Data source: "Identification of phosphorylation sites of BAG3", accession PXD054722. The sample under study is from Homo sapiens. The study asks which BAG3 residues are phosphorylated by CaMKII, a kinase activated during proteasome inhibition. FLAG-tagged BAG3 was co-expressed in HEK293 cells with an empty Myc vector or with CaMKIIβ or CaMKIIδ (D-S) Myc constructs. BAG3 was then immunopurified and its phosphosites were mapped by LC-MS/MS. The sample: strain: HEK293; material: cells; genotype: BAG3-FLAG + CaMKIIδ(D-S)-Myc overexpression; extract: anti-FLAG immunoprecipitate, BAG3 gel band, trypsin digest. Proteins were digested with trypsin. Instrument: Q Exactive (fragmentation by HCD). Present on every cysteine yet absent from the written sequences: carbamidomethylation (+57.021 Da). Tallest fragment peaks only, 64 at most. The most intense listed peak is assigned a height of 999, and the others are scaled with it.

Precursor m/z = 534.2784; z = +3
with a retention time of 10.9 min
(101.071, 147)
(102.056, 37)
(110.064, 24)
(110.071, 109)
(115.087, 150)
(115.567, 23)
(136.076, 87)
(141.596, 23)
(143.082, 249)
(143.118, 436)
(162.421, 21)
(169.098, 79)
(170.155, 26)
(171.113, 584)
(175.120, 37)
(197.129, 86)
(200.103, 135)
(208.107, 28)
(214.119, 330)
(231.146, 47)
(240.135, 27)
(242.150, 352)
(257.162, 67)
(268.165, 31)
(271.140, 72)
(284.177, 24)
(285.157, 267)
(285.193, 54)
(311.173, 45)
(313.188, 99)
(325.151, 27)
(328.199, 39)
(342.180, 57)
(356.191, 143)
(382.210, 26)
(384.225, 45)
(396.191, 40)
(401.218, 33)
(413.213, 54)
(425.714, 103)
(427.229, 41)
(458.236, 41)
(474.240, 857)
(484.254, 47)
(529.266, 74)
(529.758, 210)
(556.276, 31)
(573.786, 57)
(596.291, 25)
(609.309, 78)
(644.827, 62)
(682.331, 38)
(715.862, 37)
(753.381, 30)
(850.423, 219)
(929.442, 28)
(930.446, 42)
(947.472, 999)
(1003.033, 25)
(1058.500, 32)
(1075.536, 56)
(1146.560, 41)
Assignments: y1 +R = 175.120 | y3 +PE = 401.218 | y4 +G = 458.236 | y6 +SH = 682.331 | y8 +PA = 850.423 | y8^2 = 425.714 | y9 +P = 947.472 | y9^2 = 474.240 | y10 +Q = 1075.536 | y11 +A = 1146.560 | y11^2 = 573.786 | y12^2 +A = 609.309 | y13^2 +A = 644.827 | y15^2 +AA = 715.862 | b2 +VA = 171.113 | b3 +A = 242.150 | b4 +A = 313.188 | b5 +A = 384.225 | y9-17 = 930.446 | y10-17 = 1058.500 | y10-18^2 = 529.266 | y10-17^2 = 529.758 | a2 = 143.118 | a4 = 285.193 | int. AA-28 = 115.087 | int. AA = 143.082 | int. PA = 169.098 | int. AQ = 200.103 | int. AAA = 214.119 | int. AAQ = 271.140 | int. AAAA = 285.157 | int. AAAQ = 342.180 | immonium Q = 101.071 | immonium E = 102.056 | immonium H = 110.071
Putative peptide: VAAAAAAQPPASHGPER
Posterior probability: 99%
Other candidates: -
Molecular formula: C68H109N23O22
Calculated mass: 1599.8118 Da
Share of listed intensity explained: 85%
Backbone bonds with an ion: 12 of 16
Protein's organism: Homo sapiens
Precursor neutral mass: 1599.813 Da
Cleavage: one end was not made by the enzyme
Order not shown by the fragments: V1-A2, P10-A11, S12-H13, P15-E16